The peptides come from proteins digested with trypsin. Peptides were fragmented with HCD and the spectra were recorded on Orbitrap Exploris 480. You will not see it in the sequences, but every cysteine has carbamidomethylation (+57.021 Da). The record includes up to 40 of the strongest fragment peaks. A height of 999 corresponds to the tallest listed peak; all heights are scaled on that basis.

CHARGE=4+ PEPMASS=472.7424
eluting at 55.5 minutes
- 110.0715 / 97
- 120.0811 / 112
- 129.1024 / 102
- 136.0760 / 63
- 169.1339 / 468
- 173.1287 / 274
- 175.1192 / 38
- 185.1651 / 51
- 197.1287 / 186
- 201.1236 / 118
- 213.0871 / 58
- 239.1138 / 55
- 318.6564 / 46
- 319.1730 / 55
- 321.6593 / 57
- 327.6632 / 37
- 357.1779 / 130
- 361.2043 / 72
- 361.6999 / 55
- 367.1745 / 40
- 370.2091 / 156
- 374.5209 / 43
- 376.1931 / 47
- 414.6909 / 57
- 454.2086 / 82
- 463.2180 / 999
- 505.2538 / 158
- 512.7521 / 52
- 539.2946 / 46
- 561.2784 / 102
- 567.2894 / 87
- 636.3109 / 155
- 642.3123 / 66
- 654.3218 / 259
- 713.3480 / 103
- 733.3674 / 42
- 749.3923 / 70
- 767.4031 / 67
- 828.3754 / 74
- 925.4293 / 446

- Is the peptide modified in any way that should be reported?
  No reportable modification.

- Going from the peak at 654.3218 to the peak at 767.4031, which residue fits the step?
  Spacing 113.0813 -> leucine or isoleucine (L/I), residue mass 113.0841.

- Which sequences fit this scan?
  SLTHQSIPVPDAHWSGR
Confidence: confident

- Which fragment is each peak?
  175.1192 (y1), 319.1730 (y3), 505.2538 (y4), 642.3123 (y5), 321.6593 (y5²⁺), 713.3480 (y6), 357.1779 (y6²⁺), 828.3754 (y7), 414.6909 (y7²⁺), 925.4293 (y8), 463.2180 (y8²⁺), 512.7521 (y9²⁺), 561.2784 (y10²⁺), 374.5209 (y10³⁺), 201.1236 (b2), 567.2894 (b5), 654.3218 (b6), 327.6632 (b6²⁺), 767.4031 (b7), 454.2086 (y8-H2O²⁺), 636.3109 (b6-H2O), 318.6564 (b6-H2O²⁺), 749.3923 (b7-H2O), 173.1287 (a2), 539.2946 (a5), 169.1339 (PV-CO internal), 197.1287 (PV internal), 213.0871 (PD internal), 239.1138 (TH internal), 367.1745 (THQ internal), 110.0715 (H immonium)

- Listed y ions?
  y1, y3, y4, y5, y6, y7, y8, y9 and y10.

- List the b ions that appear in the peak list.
  b2, b5, b6 and b7.

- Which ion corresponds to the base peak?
  m/z 463.2180 is assigned as y8²⁺, that is, the last 8 residues (PDAHWSGR), charge 2+.